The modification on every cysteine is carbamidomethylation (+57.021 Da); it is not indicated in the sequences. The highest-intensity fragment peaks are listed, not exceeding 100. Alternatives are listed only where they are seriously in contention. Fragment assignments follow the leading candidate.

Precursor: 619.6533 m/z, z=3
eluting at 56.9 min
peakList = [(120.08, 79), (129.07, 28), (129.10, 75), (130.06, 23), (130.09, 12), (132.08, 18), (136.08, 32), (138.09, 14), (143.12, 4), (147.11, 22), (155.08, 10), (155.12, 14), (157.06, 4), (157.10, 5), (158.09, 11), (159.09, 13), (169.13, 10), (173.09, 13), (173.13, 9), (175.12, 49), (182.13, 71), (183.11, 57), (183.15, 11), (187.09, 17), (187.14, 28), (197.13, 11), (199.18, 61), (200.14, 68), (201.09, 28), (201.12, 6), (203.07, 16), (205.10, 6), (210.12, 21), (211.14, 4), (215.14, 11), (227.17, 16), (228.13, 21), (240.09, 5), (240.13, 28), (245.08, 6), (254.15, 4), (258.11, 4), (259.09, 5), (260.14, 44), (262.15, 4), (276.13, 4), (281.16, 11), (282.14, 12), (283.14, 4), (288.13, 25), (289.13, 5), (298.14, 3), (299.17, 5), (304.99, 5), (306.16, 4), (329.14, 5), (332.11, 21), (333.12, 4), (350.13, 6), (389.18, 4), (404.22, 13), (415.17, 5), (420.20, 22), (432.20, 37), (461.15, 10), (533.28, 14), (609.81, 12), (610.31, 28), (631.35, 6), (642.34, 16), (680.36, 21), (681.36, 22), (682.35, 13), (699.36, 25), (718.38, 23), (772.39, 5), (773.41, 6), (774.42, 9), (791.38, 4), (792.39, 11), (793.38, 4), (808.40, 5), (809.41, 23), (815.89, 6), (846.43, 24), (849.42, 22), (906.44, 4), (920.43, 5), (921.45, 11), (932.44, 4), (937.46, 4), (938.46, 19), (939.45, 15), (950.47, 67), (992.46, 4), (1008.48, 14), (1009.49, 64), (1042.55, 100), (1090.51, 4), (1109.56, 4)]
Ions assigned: y1 +R 175.12 | y3 +PC 432.20 | y5 +PL 642.34 | y6 +G 699.36 | y7 +F 846.43 | y9 +PV 1042.55 | y14 2+ 815.89 | b2 +IL 227.17 | y1-NH3 158.09 | y3-NH3 415.17 | a2 199.18 | int(SDEE) 461.15 | Imm-F 120.08
Proposed peptide: ILSDEEKPVFGPLPCR, 99%
PTMs: only the fixed ones
Precursor error: -6.5 ppm
Explained intensity: 24%
Backbone bonds with an ion: 7 of 15
Neutral mass: 1855.938 Da
Order taken from the database: S3-K7, P8-V9, P12-L13, P14-C15

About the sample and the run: Material from Mus musculus was analysed. Proteomic profiling of mouse male germ cells isolated at nine sub-stages of spermatogenesis, from spermatogonia through meiosis to round spermatids. Each sample's peptides were split into five high-pH fractions and each fraction was analysed three times. Proteolytic enzyme: trypsin. The fragmentation method was HCD, and the measurements were made on Q Exactive HF.